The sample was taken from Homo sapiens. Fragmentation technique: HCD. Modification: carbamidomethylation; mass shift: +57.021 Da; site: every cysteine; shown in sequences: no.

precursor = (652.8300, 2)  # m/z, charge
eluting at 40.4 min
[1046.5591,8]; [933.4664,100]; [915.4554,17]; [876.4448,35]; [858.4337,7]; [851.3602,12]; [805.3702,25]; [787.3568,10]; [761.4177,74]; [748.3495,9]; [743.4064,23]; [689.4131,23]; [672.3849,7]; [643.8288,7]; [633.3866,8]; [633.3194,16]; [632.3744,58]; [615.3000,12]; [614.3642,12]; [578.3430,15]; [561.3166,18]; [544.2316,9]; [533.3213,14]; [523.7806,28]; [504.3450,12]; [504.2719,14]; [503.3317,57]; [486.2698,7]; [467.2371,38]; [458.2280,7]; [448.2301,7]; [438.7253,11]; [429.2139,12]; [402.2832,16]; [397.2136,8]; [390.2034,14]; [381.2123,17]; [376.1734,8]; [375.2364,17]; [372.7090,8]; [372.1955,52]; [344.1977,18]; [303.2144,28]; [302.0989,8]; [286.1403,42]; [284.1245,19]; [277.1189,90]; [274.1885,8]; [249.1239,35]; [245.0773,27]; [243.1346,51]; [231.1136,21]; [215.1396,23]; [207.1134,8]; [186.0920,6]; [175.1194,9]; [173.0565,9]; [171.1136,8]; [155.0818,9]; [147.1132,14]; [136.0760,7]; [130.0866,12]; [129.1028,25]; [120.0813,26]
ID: (-17.03)-QFLGDEETVRK (secure, 99%)
Modifications: cyclisation to pyroglutamate on the N-terminus | Chemical formula: C57H89N15O20 | Monoisotopic mass: 1303.6408 Da | Bonds covered: 9 of 10 | Stretches of unproven order: Q1-F2
Identified fragments: 120.0813 = imm(F), 129.1028 = y1-H2O, 130.0866 = y1-NH3, 147.1132 = y1, 171.1136 = LG internal, 173.0565 = GD internal, 231.1136 = a2, 245.0773 = DE internal, 286.1403 = LGD internal, 302.0989 = GDE internal, 303.2144 = y2, 344.1977 = a3, 372.1955 = b3, 381.2123 = y6^2, 402.2832 = y3, 429.2139 = b4, 438.7253 = y7^2, 458.2280 = y8-H2O^2, 467.2371 = y8^2, 486.2698 = ETVR internal, 503.3317 = y4, 523.7806 = y9^2, 614.3642 = y5-H2O, 632.3744 = y5, 643.8288 = precursor-H2O^2, 743.4064 = y6-H2O, 761.4177 = y6, 858.4337 = y7-H2O, 876.4448 = y7, 915.4554 = y8-H2O, 933.4664 = y8, 1046.5591 = y9